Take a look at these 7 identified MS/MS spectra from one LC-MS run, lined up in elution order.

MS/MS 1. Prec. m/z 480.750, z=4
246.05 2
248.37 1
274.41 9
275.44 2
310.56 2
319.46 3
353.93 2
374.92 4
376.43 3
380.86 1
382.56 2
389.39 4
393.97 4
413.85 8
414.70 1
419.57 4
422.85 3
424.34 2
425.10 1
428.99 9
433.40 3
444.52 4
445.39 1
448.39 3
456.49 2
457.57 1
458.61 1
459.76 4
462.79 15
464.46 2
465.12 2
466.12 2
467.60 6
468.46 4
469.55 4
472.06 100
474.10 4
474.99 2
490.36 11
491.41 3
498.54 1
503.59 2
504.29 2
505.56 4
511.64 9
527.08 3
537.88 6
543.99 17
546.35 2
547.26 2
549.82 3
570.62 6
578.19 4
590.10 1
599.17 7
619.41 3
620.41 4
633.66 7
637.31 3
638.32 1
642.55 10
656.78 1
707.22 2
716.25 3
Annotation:
* 462.79 = b7(2+)
* 490.36 = y4
* 642.55 = b12(2+)
* 274.41 = y2
* 389.39 = y3
* 491.41 = y4 M+1
Peptide call: [TMT6plex]-HALQSASAGSGSFTDVR, high
Calculated monoisotopic mass: 1918.9700 Da
Organism: Mus musculus

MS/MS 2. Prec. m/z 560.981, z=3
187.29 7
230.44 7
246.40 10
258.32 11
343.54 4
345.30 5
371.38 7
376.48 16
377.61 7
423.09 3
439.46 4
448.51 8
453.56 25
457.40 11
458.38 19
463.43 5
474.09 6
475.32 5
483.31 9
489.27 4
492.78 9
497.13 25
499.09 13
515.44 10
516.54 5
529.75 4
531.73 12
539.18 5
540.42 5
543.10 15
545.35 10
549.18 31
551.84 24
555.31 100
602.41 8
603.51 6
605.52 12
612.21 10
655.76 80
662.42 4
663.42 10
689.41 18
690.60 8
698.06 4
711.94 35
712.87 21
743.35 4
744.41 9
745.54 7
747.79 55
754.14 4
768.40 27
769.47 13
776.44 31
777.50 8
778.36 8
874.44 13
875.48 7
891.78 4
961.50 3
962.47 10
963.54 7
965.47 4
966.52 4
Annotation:
* 555.31 = p-H2O(3+)
* 776.44 = y8
* 768.40 = b4
* 497.13 = b6(2+)
* 453.56 = b5(2+)
* 458.38 = y4
* 689.41 = y7
* 769.47 = b4 M+1
* 605.52 = b3
* 258.32 = y5(2+)
* 457.40 = y9(2+)
* 612.21 = b9(2+)
* 515.44 = y5
* 602.41 = y6
* 690.60 = y7 M+1
* 777.50 = y8 M+1
* 345.30 = y7(2+)
* 754.14 = b12(2+)
Peptide call: [TMT6plex]-VYIYHSSSGGLLR, very high
Calculated monoisotopic mass: 1679.9198 Da
Organism: Mus musculus

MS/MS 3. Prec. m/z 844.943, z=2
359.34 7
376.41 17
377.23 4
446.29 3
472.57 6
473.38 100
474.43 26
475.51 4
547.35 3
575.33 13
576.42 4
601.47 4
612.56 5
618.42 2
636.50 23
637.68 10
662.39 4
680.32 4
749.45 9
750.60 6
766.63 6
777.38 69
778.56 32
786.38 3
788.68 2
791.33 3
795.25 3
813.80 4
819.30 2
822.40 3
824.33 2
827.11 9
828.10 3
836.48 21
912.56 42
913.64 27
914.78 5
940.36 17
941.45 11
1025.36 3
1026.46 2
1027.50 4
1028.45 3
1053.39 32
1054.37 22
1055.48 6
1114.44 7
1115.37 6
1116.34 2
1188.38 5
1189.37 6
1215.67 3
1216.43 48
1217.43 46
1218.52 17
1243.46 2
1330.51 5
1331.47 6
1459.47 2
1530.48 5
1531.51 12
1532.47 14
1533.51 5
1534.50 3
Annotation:
* 473.38 = y2
* 777.38 = b5
* 1216.43 = b8
* 1217.43 = b8 M+1
* 912.56 = y5
* 778.56 = b5 M+1
* 1053.39 = b7
* 913.64 = y5 M+1
* 474.43 = y2 M+1
* 636.50 = y3
* 1054.37 = b7 M+1
* 376.41 = y1
* 940.36 = b6
* 575.33 = b3
* 941.45 = b6 M+1
* 637.68 = y3 M+1
* 749.45 = y4
* 576.42 = b3 M+1
* 377.23 = y1 M+1
* 1027.50 = y6
* 662.39 = b4
* 446.29 = b2
* 547.35 = a3
* 1028.45 = y6 M+1
* 618.42 = y3-H2O
Peptide call: [TMT6plex]-ESESDYLYPK[TMT6plex], very high
Calculated monoisotopic mass: 1687.8711 Da
Organism: Mus musculus

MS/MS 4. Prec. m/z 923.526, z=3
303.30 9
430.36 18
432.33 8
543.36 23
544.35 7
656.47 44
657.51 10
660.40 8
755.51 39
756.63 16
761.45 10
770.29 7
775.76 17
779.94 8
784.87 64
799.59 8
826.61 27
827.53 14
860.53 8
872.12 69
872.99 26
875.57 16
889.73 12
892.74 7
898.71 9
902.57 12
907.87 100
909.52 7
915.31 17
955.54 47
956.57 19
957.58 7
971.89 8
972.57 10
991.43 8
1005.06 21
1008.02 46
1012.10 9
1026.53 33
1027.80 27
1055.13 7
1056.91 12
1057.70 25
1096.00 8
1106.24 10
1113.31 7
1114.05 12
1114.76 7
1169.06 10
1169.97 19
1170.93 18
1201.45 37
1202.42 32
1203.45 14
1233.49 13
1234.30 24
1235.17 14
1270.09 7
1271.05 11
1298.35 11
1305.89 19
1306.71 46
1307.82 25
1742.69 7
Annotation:
* 907.87 = y14(2+)
* 872.12 = y13(2+)
* 784.87 = b11(2+)
* 955.54 = b7 or b14(2+)
* 1008.02 = y16(2+)
* 656.47 = b4
* 755.51 = b5
* 1201.45 = y10
* 1026.53 = b8
* 1202.42 = y10 M+1
* 826.61 = b6
* 543.36 = b3
* 1005.06 = b15(2+)
* 430.36 = b2
* 775.76 = b11-H2O(2+)
* 756.63 = b5 M+1
* 827.53 = b6 M+1
* 1114.05 = y18(2+)
* 1056.91 = y17(2+)
* 889.73 = b13(2+)
* 657.51 = b4 M+1
* 1169.06 = b18(2+)
* 761.45 = y6
* 898.71 = y14-H2O(2+)
* 303.30 = y2
* 991.43 = y8
* 660.40 = y5
* 779.94 = y11(2+)
* 432.33 = y3
* 971.89 = y15(2+)
* 860.53 = y7
* 1055.13 = b16(2+)
Peptide call: [TMT6plex]-AELLVAEAPSK[TMT6plex]PIMVTVEEQR, very high
Calculated monoisotopic mass: 2767.5559 Da
Organism: Mus musculus

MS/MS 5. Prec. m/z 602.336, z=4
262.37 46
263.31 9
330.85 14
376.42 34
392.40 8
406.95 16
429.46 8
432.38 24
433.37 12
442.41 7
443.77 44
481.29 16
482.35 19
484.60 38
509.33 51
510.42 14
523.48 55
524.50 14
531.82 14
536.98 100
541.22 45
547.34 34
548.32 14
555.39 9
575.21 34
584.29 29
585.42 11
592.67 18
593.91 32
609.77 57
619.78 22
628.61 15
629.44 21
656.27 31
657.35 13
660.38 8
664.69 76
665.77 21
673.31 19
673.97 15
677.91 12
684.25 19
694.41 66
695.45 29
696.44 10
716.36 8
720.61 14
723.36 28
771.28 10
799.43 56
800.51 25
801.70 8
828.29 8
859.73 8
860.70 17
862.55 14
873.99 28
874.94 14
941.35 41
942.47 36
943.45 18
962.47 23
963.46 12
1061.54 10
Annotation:
* 536.98 = y11(3+)
* 609.77 = y8(2+)
* 799.43 = b5
* 523.48 = y2
* 262.37 = y2(2+)
* 376.42 = y1
* 575.21 = y12(3+)
* 723.36 = y10(2+)
* 873.99 = b13(2+)
* 800.51 = b5 M+1
* 962.47 = b6
* 673.31 = y9(2+)
* 720.61 = b10(2+)
* 524.50 = y2 M+1
* 330.85 = y3(2+)
* 677.91 = b15(3+)
* 963.46 = b6 M+1
* 1061.54 = b7
* 555.39 = b3
* 660.38 = y3
* 442.41 = b2
Peptide call: [TMT6plex]-IVIEDYVQHLSGYHFK[TMT6plex], very high
Calculated monoisotopic mass: 2405.3149 Da
Organism: Mus musculus

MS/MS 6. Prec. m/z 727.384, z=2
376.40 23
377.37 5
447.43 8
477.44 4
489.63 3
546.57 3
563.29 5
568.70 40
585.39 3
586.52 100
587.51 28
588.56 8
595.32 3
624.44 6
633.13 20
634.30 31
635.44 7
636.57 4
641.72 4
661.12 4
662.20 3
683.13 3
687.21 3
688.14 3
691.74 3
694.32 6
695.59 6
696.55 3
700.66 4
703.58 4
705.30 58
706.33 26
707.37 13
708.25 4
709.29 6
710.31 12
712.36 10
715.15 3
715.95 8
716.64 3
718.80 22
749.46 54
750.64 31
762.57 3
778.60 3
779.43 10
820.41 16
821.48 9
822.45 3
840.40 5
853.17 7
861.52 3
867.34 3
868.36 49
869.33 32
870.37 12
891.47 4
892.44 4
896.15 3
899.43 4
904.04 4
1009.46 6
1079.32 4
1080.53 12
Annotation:
* 586.52 = y3
* 705.30 = b6
* 749.46 = y4
* 868.36 = b7
* 568.70 = y8(2+)
* 869.33 = b7 M+1
* 750.64 = y4 M+1
* 634.30 = b5
* 587.51 = y3 M+1
* 706.33 = b6 M+1
* 376.40 = y1
* 633.13 = y9(2+)
* 820.41 = y5
* 821.48 = y5 M+1
* 635.44 = b5 M+1
* 840.40 = a7
* 563.29 = b4
* 377.37 = y1 M+1
* 891.47 = y6
* 687.21 = b6-H2O
Peptide call: [Acetyl]-M[Oxidation]EPFAAYPLK[TMT6plex], very high
Calculated monoisotopic mass: 1452.7526 Da
Organism: Mus musculus

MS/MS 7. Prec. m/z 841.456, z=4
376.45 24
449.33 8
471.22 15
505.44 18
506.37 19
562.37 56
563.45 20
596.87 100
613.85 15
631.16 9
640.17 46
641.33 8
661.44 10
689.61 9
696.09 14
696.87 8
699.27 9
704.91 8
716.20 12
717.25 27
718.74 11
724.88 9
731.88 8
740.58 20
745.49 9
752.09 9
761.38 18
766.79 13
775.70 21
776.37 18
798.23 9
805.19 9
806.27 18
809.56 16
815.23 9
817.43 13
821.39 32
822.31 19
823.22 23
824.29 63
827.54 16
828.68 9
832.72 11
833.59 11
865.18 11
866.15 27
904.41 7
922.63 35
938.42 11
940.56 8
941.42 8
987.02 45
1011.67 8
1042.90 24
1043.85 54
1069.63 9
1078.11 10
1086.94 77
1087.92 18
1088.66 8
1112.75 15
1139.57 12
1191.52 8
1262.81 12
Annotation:
* 1086.94 = b18(2+)
* 562.37 = y3
* 640.17 = y10(2+)
* 987.02 = b16(2+)
* 821.39 = y5
* 376.45 = y1
* 563.45 = y3 M+1
* 822.31 = y5 M+1
* 505.44 = y2
* 827.54 = b6
* 1112.75 = y18(2+)
* 817.43 = y13(2+)
* 1139.57 = b9
* 938.42 = y15(2+)
* 661.44 = y4
* 828.68 = b6 M+1
* 940.56 = b7
* 1011.67 = b8
* 1191.52 = y9
Peptide call: [TMT6plex]-GIINSILAQSC[Carbamidomethyl]TEILELSPSSVC[Carbamidomethyl]VGEK[TMT6plex], very high
Calculated monoisotopic mass: 3361.7879 Da
Organism: Mus musculus

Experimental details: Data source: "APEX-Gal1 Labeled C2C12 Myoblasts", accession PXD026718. Species sampled: Mus musculus. Recorded for this sample: strain: C2C12; material: myoblast cells; treatment: APEX-galectin-1 proximity labeling; extract: streptavidin enrichment of biotinylated proteins. Digestion protease: trypsin. MS/MS on Orbitrap Fusion, fragmentation by CID. Fragment tolerance: 0.5 m/z.